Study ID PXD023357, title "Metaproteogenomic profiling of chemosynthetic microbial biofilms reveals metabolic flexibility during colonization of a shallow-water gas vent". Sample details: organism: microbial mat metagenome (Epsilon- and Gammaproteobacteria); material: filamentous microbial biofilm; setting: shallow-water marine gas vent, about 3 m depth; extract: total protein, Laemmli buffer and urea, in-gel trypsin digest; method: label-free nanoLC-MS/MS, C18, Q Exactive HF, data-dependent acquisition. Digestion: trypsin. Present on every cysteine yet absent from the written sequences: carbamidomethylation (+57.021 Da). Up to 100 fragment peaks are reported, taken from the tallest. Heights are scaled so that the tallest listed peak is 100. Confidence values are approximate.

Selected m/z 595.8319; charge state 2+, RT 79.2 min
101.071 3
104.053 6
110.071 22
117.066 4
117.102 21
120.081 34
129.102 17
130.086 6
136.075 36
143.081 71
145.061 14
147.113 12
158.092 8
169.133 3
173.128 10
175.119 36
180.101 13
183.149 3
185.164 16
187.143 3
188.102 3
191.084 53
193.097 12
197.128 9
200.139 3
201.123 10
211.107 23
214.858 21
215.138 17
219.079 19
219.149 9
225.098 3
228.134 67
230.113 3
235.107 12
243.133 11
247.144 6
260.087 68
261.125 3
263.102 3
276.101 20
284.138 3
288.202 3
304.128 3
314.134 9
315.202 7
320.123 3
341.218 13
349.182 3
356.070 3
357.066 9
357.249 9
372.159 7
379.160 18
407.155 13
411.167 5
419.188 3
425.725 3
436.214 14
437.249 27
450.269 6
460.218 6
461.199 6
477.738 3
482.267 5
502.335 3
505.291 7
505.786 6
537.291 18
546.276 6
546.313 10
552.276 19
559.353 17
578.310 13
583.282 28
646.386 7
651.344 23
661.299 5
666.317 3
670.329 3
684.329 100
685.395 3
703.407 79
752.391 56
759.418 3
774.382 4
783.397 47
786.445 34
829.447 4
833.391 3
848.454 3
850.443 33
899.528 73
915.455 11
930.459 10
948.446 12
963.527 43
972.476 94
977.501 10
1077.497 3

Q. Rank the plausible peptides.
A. VQLM[Oxidation]GSGTILR [secure, 99%]

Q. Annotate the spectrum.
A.
m/z 703.41: y7
m/z 899.53: y9-CH4SO
m/z 228.13: b2
m/z 963.53: y9
m/z 175.12: y1
m/z 786.45: y8-CH4SO
m/z 850.44: y8
m/z 211.11: b2-NH3
m/z 537.29: y10-H2O++
m/z 559.35: y5
m/z 341.22: b3
m/z 158.09: y1-NH3
m/z 646.39: y6
m/z 104.05: immonium M
m/z 450.27: y9-CH4SO++
m/z 482.27: y9++
m/z 288.20: y2
m/z 685.40: y7-H2O
m/z 200.14: a2
m/z 502.34: y4
m/z 101.07: immonium Q
m/z 425.73: y8++

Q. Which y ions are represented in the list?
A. y1, y2, y4, y5, y6, y7, y8 and y9.

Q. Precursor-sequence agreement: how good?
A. Theoretical m/z 595.8317; mass error +0.3 ppm.

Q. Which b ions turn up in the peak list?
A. b2 and b3.